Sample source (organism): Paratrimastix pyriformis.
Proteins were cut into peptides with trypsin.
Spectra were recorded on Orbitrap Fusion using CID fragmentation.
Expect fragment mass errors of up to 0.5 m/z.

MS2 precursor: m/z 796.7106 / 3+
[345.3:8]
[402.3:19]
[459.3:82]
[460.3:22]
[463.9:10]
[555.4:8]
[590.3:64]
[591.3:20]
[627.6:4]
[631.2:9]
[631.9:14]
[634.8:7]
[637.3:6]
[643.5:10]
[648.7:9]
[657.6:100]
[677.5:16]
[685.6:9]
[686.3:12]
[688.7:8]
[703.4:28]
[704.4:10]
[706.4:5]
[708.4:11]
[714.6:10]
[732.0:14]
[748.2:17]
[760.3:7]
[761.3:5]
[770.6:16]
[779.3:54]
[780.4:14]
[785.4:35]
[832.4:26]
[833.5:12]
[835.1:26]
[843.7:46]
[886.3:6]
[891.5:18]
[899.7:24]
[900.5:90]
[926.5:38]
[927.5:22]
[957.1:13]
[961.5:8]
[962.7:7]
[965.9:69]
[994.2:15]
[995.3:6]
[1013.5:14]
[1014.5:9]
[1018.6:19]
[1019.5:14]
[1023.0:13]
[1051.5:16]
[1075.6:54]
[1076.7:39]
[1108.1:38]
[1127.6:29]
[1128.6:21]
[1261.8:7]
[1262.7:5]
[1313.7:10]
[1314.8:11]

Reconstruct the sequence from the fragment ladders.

The precursor ion at m/z 796.7106 carries charge 3+, so its neutral mass is 2387.110 Da.

Here is the y series, read from the C-terminus and starting from water plus a proton (19.018):
y? 345.3: +326.3 = possibly Y + Y
y? 402.3: +57.0 = G
y? 459.3: +57.0 = G
y? 590.3: +131.0 = M
y? 703.4: +113.1 = L/I
y? 832.4: +129.0 = E
y? 961.5: +129.1 = E
y? 1018.6: +57.1 = G
y? 1075.6: +57.0 = G
y? 1261.8: +186.2 = W
Delta mass, final y ion to intact peptide (MH+): 1126.3 = an open gap

From a start of one proton (1.007), the b ions read from the N-terminal end:
b? 637.3: +636.3 = an open gap
b? 708.4: +71.1 = A
b? 926.5: +218.1 = a mass that would fit A + F, or A + M(+15.99), or M + S
b? 1013.5: +87.0 = S
b? 1127.6: +114.1 = N
b? 1313.7: +186.1 = W

Together the steps give [636.3 Da]A[218.1 Da]SNWGGEELMGG[326.3 Da], with each open stretch written as its mass. Each L may be isoleucine.

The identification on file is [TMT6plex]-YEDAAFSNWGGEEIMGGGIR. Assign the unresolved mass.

Gap 636.3 -> [TMT6plex]-YED (636.296)
Gap 218.1 -> AF (218.106)
Gap 326.3 -> GIR (326.207)
Total: 2387.106 Da calculated, 2387.110 Da from the precursor.

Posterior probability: 99%
Peak labels:
y3	345.3
y4	402.3
y5	459.3
y5 iso1	460.3
b6++	463.9
y6	590.3
y6 iso1	591.3
b3	637.3
b10++ or y7-NH3	686.3
y13++	688.7
y7	703.4
y7 iso1	704.4
b4	708.4
b11++	714.6
y14++	732.0
b12++ or b5	779.3
y8	832.4
y8 iso1	833.5
b13++	843.7
b6	926.5
b6 iso1	927.5
y9	961.5
b15++	965.9
b16++	994.2
b7	1013.5
b7 iso1	1014.5
y10	1018.6
y10 iso1	1019.5
y11	1075.6
y11 iso1	1076.7
b8	1127.6
b8 iso1	1128.6
y12	1261.8
y12 iso1	1262.7
b9	1313.7